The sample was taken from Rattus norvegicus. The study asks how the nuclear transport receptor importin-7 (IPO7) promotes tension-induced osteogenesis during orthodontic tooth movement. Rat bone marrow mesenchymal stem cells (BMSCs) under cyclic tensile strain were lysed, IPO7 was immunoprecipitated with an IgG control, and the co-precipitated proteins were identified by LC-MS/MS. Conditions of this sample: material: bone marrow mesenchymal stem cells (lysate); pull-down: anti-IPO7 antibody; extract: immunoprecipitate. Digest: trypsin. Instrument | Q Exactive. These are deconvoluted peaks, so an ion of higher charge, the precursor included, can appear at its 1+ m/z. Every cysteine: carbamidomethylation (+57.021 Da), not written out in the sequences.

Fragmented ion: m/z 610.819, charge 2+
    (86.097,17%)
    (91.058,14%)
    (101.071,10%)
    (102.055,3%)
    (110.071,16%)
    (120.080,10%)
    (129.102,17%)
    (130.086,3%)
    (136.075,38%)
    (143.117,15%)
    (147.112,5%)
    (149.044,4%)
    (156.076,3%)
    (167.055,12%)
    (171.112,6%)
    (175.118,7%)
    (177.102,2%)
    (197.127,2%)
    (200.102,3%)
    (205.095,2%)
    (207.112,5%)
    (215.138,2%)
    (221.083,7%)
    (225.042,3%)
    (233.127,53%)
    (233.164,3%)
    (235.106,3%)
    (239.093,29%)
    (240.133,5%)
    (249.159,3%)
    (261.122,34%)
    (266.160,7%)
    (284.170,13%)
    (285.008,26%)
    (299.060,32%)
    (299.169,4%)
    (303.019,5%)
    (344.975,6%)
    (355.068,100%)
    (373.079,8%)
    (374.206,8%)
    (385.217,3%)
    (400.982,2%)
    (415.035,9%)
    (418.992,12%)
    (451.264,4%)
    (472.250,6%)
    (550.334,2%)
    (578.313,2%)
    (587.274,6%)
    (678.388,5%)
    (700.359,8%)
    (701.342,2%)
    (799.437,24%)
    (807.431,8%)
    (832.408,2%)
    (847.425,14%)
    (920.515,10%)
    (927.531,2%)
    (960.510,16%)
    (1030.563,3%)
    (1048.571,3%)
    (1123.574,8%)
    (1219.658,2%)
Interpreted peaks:
mz,ion
86.097,L/I immonium
110.071,H immonium
120.080,F immonium
129.102,y_1-18
130.086,y_1-17
136.075,Y immonium
147.112,y_1
233.127,a_2
261.122,b_2
266.160,y_2-18
284.170,y_2
374.206,b_3
385.217,y_3
472.250,y_4
587.274,y_5
700.359,y_6
847.425,y_7
960.510,y_8
1123.574,y_9
Best hit: PYLFLDSTHK
Reliability: almost certain, 99%
PTMs: none | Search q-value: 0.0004 | From protein: Unconventional myosin-Ib (Myo1b, Q05096) | Protein positions: 903-912 | Organism: Rattus norvegicus | Precursor neutral mass: 1219.623 Da | Residues the ladder does not order: none